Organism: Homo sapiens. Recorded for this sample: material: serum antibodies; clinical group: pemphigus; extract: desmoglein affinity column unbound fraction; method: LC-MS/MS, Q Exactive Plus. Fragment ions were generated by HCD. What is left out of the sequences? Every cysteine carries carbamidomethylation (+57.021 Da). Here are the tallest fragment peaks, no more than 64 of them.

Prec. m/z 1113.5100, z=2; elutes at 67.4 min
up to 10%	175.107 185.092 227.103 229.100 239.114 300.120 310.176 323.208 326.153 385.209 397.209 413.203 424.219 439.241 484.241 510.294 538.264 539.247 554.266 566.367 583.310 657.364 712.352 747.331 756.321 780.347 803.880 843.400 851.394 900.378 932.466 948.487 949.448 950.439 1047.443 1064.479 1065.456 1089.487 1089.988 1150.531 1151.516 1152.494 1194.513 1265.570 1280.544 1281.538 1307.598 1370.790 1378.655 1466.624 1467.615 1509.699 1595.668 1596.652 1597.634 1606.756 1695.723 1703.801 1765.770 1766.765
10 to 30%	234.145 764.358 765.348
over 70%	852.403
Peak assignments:
| m/z | ion |
|---|---|
| 234.145 | y2 |
| 397.209 | y3 |
| 510.294 | y4 |
| 657.364 | y5 |
| 948.487 | y8 |
| 1150.531 | y10 |
| 1265.570 | y11 |
| 1378.655 | y12 |
| 1509.699 | y13 |
| 1606.756 | y14 |
| 803.880 | y14(2+) |
| 1703.801 | y15 |
| 852.403 | y15(2+) |
| 843.400 | y15-18(2+) |
| 229.100 | internal-PM |
| 326.153 | internal-PPM |
| 439.241 | internal-PPML |
| 554.266 | internal-PPMLD |
Putative peptide: [Carbamyl]-YNTTPPMLDSDGSFFLYSK (very high)
Mods: carbamylation on the N-terminus | Chemical formula: C101H144N22O33S | Bond coverage: 11 of 18 | From protein: Immunoglobulin heavy constant gamma 3 (IGHG3, P01860) | Observed mass: 2225.005 Da